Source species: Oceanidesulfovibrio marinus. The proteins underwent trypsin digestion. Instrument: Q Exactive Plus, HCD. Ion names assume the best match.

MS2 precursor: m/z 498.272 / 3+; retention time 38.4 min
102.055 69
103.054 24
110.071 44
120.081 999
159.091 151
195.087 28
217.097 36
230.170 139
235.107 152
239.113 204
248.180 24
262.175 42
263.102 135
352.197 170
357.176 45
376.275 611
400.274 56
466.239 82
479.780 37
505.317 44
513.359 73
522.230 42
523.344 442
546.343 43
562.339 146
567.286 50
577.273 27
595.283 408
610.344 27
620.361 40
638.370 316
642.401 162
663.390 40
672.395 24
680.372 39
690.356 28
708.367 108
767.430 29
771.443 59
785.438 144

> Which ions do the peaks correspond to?
immonium E = 102.055, immonium H = 110.071, immonium F = 120.081, intact tag = 230.170, int FD-28 = 235.107, b2 = 239.113, y2^2 = 262.175, int FD = 263.102, b3 = 352.197, int INE = 357.176, y1 = 376.275, b4 = 466.239, y2 = 523.344, a5 = 567.286, b5-18 = 577.273, b5 = 595.283, y3-18 = 620.361, y3 = 638.370, a6 = 680.372, b6-18 = 690.356, b6 = 708.367, y4-18 = 767.430, y4 = 785.438

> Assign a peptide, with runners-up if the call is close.
THINEIFDFK[+229.1629], 0.99

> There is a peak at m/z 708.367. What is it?
The peak at m/z 708.367 is the ion b6, which here means the first 6 residues (THINEI), charge 1+.

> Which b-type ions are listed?
b2, b3, b4, b5 and b6.

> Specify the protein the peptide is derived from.
ABC transporter substrate-binding protein (E8L03_00690, A0ABX6NAA4), residues 63 to 72 (shared; other genes: 1).